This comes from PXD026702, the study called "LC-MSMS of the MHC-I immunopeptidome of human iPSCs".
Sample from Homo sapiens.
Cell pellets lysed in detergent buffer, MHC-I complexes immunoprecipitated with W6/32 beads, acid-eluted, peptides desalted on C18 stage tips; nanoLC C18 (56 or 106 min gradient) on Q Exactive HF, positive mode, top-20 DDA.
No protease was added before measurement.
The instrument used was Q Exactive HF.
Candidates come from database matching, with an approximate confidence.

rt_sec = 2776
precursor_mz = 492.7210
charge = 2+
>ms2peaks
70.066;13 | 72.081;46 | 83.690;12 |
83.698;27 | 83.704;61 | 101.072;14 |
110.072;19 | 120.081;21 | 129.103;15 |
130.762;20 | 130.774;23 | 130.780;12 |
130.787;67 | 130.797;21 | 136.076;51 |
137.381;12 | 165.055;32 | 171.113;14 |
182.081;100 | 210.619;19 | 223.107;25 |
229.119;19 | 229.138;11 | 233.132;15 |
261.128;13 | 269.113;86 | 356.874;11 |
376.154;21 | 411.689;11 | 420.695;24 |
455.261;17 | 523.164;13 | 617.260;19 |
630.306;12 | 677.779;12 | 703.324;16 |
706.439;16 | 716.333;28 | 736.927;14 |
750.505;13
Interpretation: M(+15.99)IDPSGVSY
Probability: 99%
Elemental formula: C42H65N9O16S
Monoisotopic mass: 983.4270 Da
Precursor error: +0.5 ppm
Cleavages seen: 5 of 8
Protein: Proteasome subunit alpha type-3 (PSMA3, P25788)
Taxon: Homo sapiens
Stretches of unproven order: M1-I2, P4-G6
Peak annotations: y1 at 182.08, y2 at 269.11, b2 at 261.13, b3 at 376.15, b6 at 617.26, b7 at 716.33, a2 at 233.13, immonium P at 70.07, immonium V at 72.08, immonium Y at 136.08